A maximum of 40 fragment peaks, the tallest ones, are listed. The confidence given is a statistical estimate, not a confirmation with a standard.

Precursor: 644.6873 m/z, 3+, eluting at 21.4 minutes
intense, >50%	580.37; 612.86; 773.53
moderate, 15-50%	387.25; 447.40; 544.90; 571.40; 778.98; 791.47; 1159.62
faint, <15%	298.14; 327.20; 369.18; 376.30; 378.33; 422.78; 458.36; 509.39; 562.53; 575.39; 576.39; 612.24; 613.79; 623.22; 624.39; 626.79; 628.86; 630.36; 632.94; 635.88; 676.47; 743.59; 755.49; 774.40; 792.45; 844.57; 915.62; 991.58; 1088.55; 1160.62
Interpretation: [TMT6plex]-SGTTSQPEAAPTQAK[TMT6plex] (confidence 0.99)
Mods: a TMT 6/10/11-plex tag on the N-terminus and a TMT 6/10/11-plex tag on K15
Formula: C76[13C]8H140N20[15N]2O29
Explained intensity: 78%
Precursor neutral mass: 1931.040 Da
Peak labels: y1 = 376.30, y2 = 447.40, y3 = 575.39, y4 = 676.47, y5 = 773.53, y5^2 = 387.25, y6 = 844.57, y6^2 = 422.78, y7 = 915.62, y7^2 = 458.36, y9^2 = 571.40, b4 = 576.39, b6 = 791.47, b8^2 = 509.39, b9 = 1088.55, b9^2 = 544.90, b10 = 1159.62, b10^2 = 580.37, b11^2 = 628.86, b13^2 = 743.59, b14^2 = 778.98, y5-H2O = 755.49, y5-H2O^2 = 378.33, y9-H2O^2 = 562.53, b6 iso1 = 792.45, b10 iso1 = 1160.62

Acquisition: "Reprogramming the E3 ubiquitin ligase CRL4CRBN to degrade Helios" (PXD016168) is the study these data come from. Taxon: Homo sapiens. Experimental condition: run type: fraction series; strain: Jurkat; material: cells; health: T-cell acute lymphoblastic leukemia cell line; time: 4 hours; tmt channels: vehicle (DMSO) x3, ALV1 1 µM, ALV2 1 µM; fraction: 15. The digestion used trypsin. Fragmentation was carried out by CID, with Orbitrap Fusion Lumos as the instrument. MS2 resolution: low (0.5 m/z tolerance).